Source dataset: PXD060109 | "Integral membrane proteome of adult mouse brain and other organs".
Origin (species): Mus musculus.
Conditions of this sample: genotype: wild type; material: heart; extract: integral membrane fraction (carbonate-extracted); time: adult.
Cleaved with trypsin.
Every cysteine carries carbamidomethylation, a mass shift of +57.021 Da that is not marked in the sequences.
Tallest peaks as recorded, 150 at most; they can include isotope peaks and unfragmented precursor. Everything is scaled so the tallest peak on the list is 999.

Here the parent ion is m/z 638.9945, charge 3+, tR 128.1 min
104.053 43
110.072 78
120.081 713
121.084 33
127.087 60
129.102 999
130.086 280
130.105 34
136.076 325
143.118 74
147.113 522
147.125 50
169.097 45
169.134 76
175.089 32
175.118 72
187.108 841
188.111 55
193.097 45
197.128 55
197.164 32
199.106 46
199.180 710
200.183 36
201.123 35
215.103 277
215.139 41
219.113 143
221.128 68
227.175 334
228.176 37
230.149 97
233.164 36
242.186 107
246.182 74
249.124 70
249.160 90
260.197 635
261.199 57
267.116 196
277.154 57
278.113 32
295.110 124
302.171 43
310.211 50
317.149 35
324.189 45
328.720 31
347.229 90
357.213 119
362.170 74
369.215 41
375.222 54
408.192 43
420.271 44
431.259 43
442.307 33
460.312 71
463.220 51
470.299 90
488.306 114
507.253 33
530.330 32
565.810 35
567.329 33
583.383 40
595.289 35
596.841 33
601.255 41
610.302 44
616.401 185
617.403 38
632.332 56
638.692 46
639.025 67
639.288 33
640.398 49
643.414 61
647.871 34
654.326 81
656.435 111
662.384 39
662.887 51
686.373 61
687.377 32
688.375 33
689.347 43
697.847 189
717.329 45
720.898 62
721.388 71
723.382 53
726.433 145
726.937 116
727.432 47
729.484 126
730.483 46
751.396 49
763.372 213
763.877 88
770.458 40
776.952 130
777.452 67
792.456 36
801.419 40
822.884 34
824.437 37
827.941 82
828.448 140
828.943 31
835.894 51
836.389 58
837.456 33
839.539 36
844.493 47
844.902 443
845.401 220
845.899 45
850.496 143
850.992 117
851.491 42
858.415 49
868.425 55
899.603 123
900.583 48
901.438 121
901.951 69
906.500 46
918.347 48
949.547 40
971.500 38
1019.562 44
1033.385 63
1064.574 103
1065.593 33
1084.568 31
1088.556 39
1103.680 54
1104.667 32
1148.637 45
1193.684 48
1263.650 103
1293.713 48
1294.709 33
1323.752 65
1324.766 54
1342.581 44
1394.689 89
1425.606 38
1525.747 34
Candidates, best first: {"ILYMMDEINNPVLTVK and a sodium ion in place of a proton (+21.982 Da), position not fixed by the fragments": "90%"}
Assignments:
m/z 104.053: immonium M
m/z 129.102: y1-18
m/z 130.086: y1-17
m/z 130.105: y1-18 13C
m/z 136.076: immonium Y
m/z 147.113: y1
m/z 199.180: a2
m/z 200.183: a2 13C
m/z 227.175: b2
m/z 228.176: b2 13C
m/z 246.182: y2
m/z 310.211: internal-PVL
m/z 328.720: y6(2+)
m/z 347.229: y3
m/z 408.192: internal-LYM
m/z 442.307: y4-18
m/z 460.312: y4
m/z 565.810: y10-18(2+)
m/z 632.332: y11(2+)
m/z 656.435: y6
m/z 697.847: y12(2+)
m/z 763.372: y13(2+)
m/z 763.877: y13(2+) 13C
m/z 835.894: y14-18(2+)
m/z 836.389: y14-17(2+)
m/z 844.902: y14(2+)
m/z 845.401: y14(2+) 13C
m/z 845.899: y14(2+) 13C2
m/z 901.438: y15(2+)
m/z 1148.637: y10
m/z 1263.650: y11
m/z 1394.689: y12
m/z 1525.747: y13